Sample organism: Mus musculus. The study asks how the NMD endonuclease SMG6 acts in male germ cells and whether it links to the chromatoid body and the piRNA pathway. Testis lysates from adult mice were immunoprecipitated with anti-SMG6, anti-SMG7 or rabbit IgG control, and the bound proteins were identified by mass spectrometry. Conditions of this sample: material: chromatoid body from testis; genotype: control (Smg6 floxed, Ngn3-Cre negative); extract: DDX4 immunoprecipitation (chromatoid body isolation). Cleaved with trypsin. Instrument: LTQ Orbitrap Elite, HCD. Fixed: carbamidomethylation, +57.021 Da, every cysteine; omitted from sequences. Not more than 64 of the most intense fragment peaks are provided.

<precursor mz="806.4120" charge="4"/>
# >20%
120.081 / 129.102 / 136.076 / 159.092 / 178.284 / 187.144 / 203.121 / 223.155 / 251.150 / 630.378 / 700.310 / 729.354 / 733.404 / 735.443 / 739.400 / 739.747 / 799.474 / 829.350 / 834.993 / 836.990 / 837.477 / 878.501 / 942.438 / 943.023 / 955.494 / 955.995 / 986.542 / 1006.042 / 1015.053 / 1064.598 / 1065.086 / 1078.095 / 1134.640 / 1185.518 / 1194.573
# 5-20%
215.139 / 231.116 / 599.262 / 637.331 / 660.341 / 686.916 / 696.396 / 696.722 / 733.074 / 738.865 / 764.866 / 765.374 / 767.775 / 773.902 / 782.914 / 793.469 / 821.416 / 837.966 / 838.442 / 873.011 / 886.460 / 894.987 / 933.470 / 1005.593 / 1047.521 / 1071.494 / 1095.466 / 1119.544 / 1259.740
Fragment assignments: y13^2 (735.443) | y14^2 (799.474) | y15^2 (834.993) | y16^2 (878.501) | y17^2 (943.023) | y18^2 (986.542) | y19^2 (1015.053) | y20^2 (1064.598) | b2 (231.116) | b9 (1095.466) | y19-18^2 (1006.042) | a2 (203.121) | Imm-Y (136.076)
Proposed peptides:
1. MVTLYDNEEVGSESAQGAQSLLTELILRR (0.90)
Modified residues: none
Chemical formula: C137H228N38O49S
Calculated mass: 3221.6238 Da
Precursor error: -1.5 ppm
Backbone bonds with an ion: 9 of 28
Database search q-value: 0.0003
Precursor neutral mass: 3221.619 Da
Residues the ladder does not order: M1-V2, T3-E9, G17-R29